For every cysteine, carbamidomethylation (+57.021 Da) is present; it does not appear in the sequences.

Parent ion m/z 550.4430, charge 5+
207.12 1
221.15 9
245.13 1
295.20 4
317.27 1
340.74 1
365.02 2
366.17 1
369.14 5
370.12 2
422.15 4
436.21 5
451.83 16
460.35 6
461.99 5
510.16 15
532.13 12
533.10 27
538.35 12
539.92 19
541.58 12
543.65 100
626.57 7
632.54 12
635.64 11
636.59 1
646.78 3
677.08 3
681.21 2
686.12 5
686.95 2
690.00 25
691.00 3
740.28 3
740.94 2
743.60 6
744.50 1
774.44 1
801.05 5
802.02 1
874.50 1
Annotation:
y10++: 510.16
y12++ +DE: 632.54
y12+++: 422.15
y13++ +D: 690.00
y13+++: 460.35
y14++ +T: 740.28
b9++: 541.58
b11++ +ST: 635.64
b12++ +T: 686.12
b13++ +D: 743.60
b14++ +D: 801.05
Shortlist:
1. KYDEITHPPSTTDDENGDKNDN(+0.98)GGK - speculative, 25%
2. KYDEITHPPSTTDDEN(+0.98)GDKNDNGGK - speculative, 20%
The peaks do not settle the modification site.
Measured neutral mass: 2747.179 Da

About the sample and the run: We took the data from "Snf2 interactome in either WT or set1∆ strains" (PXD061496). Sampled organism(s): Saccharomyces cerevisiae. Sample details: material: Snf2-GFP affinity purification; extract: GFP nanobody pull-down, in-gel trypsin digest. Proteolysis: trypsin. Run on Orbitrap Fusion. Expect fragment mass errors of up to 0.5 m/z.